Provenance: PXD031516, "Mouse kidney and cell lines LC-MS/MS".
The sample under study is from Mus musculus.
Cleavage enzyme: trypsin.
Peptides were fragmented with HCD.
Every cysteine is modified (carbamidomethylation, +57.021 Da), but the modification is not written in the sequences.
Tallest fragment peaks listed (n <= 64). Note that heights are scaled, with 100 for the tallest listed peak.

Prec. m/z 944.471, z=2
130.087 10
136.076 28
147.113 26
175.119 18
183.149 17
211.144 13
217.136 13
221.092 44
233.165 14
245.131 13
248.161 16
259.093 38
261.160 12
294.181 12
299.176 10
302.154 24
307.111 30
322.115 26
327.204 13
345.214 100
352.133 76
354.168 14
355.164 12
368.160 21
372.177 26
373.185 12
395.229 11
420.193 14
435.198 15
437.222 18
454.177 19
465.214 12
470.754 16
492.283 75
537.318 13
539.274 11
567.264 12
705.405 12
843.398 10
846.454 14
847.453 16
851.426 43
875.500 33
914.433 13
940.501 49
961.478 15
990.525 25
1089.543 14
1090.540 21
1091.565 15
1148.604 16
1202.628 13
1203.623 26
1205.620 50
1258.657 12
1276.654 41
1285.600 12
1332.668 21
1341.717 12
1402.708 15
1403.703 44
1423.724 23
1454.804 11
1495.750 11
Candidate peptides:
#1 YGMLFAGGTN[+0.9840]GLNVFPTK (99%)
Elemental formula: C87H130N20O25S
Calculated monoisotopic mass: 1886.9237 Da
Protein: Nuclear pore complex protein Nup214 (Nup214, Q80U93)
Residues: 48-65
Organism: Mus musculus
Precursor neutral mass: 1886.927 Da
Explained peaks:
345.214: y3+
352.133: b3+
492.283: y4+
1205.620: y12+
221.092: b2+
1276.654: y13+
875.500: y8+
136.076: immonium Y
147.113: y1+
990.525: y9+
302.154: internal GML
1423.724: y14+
437.222: a4+
248.161: y2+
1148.604: y11+
1091.565: y10+
233.165: internal LF-CO
245.131: internal ML
217.136: internal ML-CO
327.204: y3-H2O+
261.160: internal LF
465.214: b4+
130.087: y1-NH3+